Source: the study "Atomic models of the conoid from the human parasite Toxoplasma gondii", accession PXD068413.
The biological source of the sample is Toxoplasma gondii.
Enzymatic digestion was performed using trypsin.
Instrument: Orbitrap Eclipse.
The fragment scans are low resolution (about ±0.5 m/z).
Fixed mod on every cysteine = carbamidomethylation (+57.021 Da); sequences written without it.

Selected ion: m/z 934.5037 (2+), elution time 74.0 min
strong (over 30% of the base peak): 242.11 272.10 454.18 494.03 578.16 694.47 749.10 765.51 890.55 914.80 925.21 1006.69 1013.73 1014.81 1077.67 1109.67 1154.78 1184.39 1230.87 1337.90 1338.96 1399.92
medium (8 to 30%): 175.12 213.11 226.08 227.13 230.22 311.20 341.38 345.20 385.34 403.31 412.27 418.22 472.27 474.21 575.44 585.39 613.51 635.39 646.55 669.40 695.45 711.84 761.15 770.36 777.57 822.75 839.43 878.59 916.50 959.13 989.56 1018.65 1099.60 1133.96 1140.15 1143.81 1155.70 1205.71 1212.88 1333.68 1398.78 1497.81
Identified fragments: 175.12 y1 +R; 272.10 y2 +P; 472.27 y4 +TV; 585.39 y5 +I; 914.80 y8 +ETV; 1013.73 y9 +V; 1337.90 y12 +PQV; 669.40 y12++; 242.11 b2 +LQ; 1184.39 b10; 1497.81 b13 +VIT; 385.34 b3-NH3; 925.21 p-H2O++; 1014.81 y9 iso1; 1338.96 y12 iso1
Candidates:
- LQCEPQVVETVITVPR (prob. 99%)
Mods: only the fixed ones | Formula: C81H138N22O26S | Calculated mass: 1866.9873 Da | Mass error: +2.9 ppm | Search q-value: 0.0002 | Measured neutral mass: 1866.993 Da | Order not fixed by the main ion series: L1-Q2, C3-E4, P5-V7, E9-T10